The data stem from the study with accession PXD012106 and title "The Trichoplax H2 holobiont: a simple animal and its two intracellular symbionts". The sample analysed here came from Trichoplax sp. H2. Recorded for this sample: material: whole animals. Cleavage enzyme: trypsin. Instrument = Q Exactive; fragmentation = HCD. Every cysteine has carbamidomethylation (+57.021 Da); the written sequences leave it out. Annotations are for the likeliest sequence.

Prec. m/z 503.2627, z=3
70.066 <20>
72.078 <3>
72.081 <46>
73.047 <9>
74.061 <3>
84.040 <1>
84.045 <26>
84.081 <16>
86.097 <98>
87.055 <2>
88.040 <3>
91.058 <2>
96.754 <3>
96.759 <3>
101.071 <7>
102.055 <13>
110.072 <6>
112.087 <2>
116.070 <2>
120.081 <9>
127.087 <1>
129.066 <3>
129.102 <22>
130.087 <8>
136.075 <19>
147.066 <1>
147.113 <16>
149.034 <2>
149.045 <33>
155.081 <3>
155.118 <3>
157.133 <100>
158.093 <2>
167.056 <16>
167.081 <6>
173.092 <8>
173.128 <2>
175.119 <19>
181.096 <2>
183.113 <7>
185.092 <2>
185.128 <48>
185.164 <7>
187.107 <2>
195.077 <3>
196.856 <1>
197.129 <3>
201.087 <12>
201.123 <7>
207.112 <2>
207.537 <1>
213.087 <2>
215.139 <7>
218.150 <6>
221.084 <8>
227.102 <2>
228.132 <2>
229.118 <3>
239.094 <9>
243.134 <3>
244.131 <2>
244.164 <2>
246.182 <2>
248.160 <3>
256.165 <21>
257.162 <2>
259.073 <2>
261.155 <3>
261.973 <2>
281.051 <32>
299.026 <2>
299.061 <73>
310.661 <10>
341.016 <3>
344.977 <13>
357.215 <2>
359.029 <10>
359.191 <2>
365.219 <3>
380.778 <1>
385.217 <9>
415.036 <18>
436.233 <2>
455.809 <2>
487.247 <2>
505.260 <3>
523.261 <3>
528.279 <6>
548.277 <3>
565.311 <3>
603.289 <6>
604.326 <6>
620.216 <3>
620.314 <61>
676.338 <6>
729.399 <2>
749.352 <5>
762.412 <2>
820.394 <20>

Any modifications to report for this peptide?
No reportable modification.

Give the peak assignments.
147.113  y1+ +K
74.061  y1++
248.160  y2+ +T
505.260  y4+ +EQ
604.326  y5+ +V
385.217  b3+ +RLD
548.277  b4+ +Y
676.338  b5+ +Q
129.102  y1-H2O+
130.087  y1-NH3+
116.070  y2-NH3++
359.191  y3-NH3+
487.247  y4-H2O+
244.131  y4-H2O++
127.087  b2-NH3++
72.081  imm V
84.045  imm E-H2O
84.081  imm K-NH3
86.097  imm L/I
88.040  imm D
101.071  imm Q
102.055  imm E
112.087  imm R-NH3
136.075  imm Y

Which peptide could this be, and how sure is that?
* RLDYQVEVEQTK | 0.98
Likely interfering peptide: AIAEPSFNR/2 at m/z 502.76, with y1+ 175.119, b2+ 185.128, b3+ 256.165, y4+ 523.261, y5+ 620.314, y6+ 749.352, y7+ 820.394